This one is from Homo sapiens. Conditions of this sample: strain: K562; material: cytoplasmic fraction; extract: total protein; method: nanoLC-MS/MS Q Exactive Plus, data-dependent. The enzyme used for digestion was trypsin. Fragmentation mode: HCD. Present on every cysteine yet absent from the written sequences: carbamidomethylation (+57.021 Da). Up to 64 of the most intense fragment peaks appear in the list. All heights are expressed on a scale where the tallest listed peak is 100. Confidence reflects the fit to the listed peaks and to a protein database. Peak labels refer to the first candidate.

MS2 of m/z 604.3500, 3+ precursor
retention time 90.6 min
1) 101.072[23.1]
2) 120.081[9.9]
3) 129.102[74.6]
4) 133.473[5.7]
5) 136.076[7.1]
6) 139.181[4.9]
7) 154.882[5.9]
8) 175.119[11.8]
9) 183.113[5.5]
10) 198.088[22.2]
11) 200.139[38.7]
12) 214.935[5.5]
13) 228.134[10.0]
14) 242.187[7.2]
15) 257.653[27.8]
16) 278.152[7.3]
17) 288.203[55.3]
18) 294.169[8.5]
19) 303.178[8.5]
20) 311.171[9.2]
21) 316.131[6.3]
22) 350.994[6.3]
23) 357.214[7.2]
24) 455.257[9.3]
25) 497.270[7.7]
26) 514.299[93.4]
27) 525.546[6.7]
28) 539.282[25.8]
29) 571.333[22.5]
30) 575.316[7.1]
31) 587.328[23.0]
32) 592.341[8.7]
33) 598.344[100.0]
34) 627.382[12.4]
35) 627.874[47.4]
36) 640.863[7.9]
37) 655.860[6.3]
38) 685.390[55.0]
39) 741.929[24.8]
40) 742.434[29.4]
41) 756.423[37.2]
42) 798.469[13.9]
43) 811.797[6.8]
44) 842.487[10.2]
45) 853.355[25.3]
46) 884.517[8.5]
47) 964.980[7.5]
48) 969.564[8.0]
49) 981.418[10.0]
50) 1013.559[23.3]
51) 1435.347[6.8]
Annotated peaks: y1 +R (175.12), y2 +L (288.20), y4 +PE (514.30), y4^2 (257.65), y5 +I (627.38), y6 +E (756.42), y7 +K (884.52), y8 +E (1013.56), y9^2 +K (571.33), y10^2 +L (627.87), y11^2 +D (685.39), y12^2 +I (741.93), b7 (798.47), y4-NH3 (497.27), b2-H2O (198.09), b3-H2O (311.17), b5-H2O (539.28), b8-H2O^2 (455.26), b11-NH3^2 (640.86), a1 (101.07), p-H2O^3 (598.34), LK internal (242.19), DLK internal (357.21), y12^2+i (742.43)
Plausible peptides: {"QSIIDLKEKEIPELR": "99%"}
Modified residues: none; Molecular formula: C80H139N21O26; Monoisotopic mass: 1810.0200 Da; Error: +4.5 ppm; Bonds covered: 11 of 14; Source protein: DNA repair protein RAD50 (RAD50, Q92878); Organism: Homo sapiens; Measured neutral mass: 1810.028 Da